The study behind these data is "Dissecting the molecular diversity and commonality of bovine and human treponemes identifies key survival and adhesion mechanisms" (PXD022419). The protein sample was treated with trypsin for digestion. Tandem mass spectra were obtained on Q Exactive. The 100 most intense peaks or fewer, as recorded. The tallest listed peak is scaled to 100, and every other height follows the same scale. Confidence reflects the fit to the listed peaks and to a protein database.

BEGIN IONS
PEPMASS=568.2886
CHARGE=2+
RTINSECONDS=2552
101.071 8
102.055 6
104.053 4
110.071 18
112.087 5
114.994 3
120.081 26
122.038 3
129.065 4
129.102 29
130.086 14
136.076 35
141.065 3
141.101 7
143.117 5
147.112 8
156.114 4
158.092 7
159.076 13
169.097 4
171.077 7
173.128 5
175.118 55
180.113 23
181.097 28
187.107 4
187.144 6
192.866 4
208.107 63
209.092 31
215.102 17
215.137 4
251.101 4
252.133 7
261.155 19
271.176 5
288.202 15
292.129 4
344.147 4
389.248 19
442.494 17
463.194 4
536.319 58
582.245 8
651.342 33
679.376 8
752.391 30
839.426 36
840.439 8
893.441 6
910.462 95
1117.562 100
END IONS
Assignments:
- y1 +R, 175.118
- y2 +L, 288.202
- y3 +T, 389.248
- y4 +F, 536.319
- y5 +D, 651.342
- y6 +T, 752.391
- y7 +S, 839.426
- y8 +A, 910.462
- y1-NH3, 158.092
- y2-NH3, 271.176
- y8-NH3, 893.441
- b2-H2O, 208.107
- b2-NH3, 209.092
- b6-H2O, 582.245
- a1, 101.071
- internal AS-H2O, 141.065
- internal PA-CO, 141.101
- internal AS, 159.076
- internal PA, 169.097
- internal TL-CO, 187.144
- internal TL, 215.137
- Imm-R-NH3, 112.087
- Imm-F, 120.081
Candidates, best first: {"QPASTDFTLR": "99%"}
Chemical formula: C49H78N14O17
Bond coverage: 8 of 9
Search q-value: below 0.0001